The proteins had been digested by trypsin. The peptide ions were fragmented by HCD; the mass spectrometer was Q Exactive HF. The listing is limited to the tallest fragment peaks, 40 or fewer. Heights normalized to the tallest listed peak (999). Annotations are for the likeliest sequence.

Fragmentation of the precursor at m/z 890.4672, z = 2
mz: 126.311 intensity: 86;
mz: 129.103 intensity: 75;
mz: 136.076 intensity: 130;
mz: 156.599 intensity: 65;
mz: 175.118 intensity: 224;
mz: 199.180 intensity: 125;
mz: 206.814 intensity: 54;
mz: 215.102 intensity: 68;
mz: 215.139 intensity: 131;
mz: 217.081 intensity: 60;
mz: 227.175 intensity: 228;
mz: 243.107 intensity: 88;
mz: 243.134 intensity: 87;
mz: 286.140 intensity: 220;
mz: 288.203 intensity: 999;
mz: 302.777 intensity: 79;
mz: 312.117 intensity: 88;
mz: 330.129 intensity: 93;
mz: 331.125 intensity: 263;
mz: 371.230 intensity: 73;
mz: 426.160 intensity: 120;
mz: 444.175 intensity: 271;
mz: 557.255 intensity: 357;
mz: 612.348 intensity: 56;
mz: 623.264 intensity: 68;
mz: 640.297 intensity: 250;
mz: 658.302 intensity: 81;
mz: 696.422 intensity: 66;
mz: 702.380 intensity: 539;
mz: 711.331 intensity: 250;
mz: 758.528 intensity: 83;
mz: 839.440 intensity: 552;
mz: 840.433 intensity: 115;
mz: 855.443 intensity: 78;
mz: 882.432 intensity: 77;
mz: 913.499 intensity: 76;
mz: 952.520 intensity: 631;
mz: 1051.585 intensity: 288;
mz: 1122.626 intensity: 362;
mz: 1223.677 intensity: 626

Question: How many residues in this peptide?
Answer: 16 residues in total.

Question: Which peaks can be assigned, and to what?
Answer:
* 175.118 = y1
* 288.203 = y2
* 702.380 = y6
* 839.440 = y7
* 952.520 = y8
* 1051.585 = y9
* 1122.626 = y10
* 1223.677 = y11
* 612.348 = y11^2
* 215.102 = b2
* 330.129 = b3
* 444.175 = b4
* 557.255 = b5
* 658.302 = b6
* 312.117 = b3-H2O
* 426.160 = b4-H2O
* 640.297 = b6-H2O
* 711.331 = b7-H2O
* 215.139 = internal-LT
* 217.081 = internal-TD
* 243.134 = internal-IE
* 331.125 = internal-TDN

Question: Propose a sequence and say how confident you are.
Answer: (+42.01)-ATDNLTAVLHGIEDLR
Confidence: 99%